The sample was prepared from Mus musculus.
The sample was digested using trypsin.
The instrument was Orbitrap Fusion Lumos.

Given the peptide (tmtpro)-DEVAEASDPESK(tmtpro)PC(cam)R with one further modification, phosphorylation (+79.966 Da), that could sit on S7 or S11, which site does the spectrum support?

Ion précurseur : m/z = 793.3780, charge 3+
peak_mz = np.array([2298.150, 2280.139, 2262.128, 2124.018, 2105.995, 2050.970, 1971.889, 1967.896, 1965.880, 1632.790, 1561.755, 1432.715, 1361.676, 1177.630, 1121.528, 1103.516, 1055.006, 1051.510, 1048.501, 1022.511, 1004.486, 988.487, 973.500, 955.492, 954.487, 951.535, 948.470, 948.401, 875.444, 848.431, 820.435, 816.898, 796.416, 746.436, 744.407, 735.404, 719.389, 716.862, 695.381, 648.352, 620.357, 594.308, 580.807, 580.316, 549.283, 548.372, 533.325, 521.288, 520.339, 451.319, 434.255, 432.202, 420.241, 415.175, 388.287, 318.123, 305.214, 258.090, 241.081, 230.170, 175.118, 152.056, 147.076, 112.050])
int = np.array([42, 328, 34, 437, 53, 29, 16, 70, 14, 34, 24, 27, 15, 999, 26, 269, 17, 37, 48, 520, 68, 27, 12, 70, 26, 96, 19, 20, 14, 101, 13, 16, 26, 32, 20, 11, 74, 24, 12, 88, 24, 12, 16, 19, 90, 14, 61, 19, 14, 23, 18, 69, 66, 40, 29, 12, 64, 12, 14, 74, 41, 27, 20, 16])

S7 carries the modification: (tmtpro)-DEVAEAS(ph)DPESK(tmtpro)PC(cam)R. The ion evidence from y5 at 951.535 and y7 at 1177.630 matches a modified S7 and not a modification on S11.

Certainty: confident
Fragment assignments:
| m/z | ion |
|---|---|
| 175.118 | y1 |
| 258.090 | int. PC(cam) |
| 305.214 | whole tag |
| 318.123 | y2-17 |
| 415.175 | y3-17 |
| 420.241 | b1 |
| 432.202 | y3 |
| 520.339 | int. SK(tmtpro) |
| 521.288 | a2 |
| 549.283 | b2 |
| 580.316 | y7-18(2+) |
| 580.807 | y7-17(2+) |
| 620.357 | a3 |
| 648.352 | b3 |
| 716.862 | y10-98(2+) |
| 719.389 | b4 |
| 746.436 | int. PESK(tmtpro) |
| 816.898 | y12-98(2+) |
| 820.435 | a5 |
| 848.431 | b5 |
| 951.535 | y5 |
| 973.500 | b13-98(2+) |
| 988.487 | b7-98 |
| 1103.516 | b8-98 |
| 1177.630 | y7 |
| 1361.676 | y9-98 |
| 1432.715 | y10-98 |
| 1561.755 | y11-98 |
| 1632.790 | y12-98 |